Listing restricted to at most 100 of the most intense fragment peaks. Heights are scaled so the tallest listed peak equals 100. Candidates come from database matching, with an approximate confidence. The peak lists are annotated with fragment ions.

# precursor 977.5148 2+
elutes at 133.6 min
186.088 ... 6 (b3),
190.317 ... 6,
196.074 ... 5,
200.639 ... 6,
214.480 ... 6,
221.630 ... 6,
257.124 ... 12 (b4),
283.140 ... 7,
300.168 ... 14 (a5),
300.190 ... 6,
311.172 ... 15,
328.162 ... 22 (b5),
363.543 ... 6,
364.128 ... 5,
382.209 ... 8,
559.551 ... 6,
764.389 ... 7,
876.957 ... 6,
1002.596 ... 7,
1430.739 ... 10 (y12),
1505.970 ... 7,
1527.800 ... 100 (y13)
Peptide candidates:
1. AGGAAVPSVEALEEEIKQR - strong, 90%
Modified residues: none
Molecular formula: C83H140N24O30
Monoisotopic mass: 1953.0167 Da
Error: -0.9 ppm
Intensity explained: 60%
Backbone bonds with an ion: 5 of 18
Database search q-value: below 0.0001
From protein: Cytidylate kinase (cmk, Q8KFN6)
Precursor neutral mass: 1953.015 Da
Order not shown by the fragments: A1-G3, S8-R19

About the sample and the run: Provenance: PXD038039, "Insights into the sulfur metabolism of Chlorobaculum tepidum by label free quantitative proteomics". Source organism: Chlorobaculum tepidum TLS. Cleavage enzyme: trypsin. MS/MS fragmentation: HCD.